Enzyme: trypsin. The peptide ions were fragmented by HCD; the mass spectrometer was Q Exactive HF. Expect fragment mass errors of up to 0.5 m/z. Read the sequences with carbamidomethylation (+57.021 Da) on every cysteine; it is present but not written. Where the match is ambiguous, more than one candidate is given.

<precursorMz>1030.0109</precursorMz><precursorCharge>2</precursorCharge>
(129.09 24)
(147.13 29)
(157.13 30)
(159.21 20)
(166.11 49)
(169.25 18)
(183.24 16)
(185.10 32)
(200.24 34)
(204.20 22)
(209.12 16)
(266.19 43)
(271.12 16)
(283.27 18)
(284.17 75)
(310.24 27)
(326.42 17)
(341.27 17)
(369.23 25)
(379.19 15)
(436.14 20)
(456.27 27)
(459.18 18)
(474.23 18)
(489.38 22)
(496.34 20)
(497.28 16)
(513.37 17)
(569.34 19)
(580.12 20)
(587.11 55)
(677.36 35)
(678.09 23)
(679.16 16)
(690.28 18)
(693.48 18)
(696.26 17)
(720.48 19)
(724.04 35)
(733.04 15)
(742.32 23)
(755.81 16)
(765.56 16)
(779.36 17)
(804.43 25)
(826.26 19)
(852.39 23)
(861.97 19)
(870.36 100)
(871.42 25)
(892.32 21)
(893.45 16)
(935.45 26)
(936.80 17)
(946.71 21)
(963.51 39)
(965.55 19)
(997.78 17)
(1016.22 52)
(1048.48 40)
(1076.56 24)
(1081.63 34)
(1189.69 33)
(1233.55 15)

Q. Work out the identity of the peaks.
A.
* 147.13 = y(1)+
* 284.17 = y(2)+
* 456.27 = y(4)+
* 587.11 = y(5)+
* 870.36 = y(7)+
* 1233.55 = y(10)+
* 185.10 = b(2)+
* 513.37 = b(5)+
* 963.51 = b(9)+
* 1076.56 = b(10)+
* 1189.69 = b(11)+
* 129.09 = y(1)-H2O+
* 266.19 = y(2)-H2O+
* 852.39 = y(7)-H2O+
* 496.34 = b(5)-NH3+
* 157.13 = a(2)+
* 935.45 = a(9)+
* 159.21 = imm. W
* 871.42 = y(7)+ isotope

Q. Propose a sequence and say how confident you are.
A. ALAQEQGQHLIPWMGDHK (0.99)

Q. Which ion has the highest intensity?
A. The ion y(7)+ gives the peak at m/z 870.36; it corresponds to the last 7 residues (PWMGDHK), charge 1+.

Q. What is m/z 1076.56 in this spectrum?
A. The ion b(10)+ accounts for m/z 1076.56: the first 10 residues (ALAQEQGQHL), charge 1+.

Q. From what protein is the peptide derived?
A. Splicing factor, suppressor of white-apricot homolog (SFSWAP, Q12872), residues 51 to 68.

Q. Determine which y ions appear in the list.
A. y1, y2, y4, y5, y7 and y10.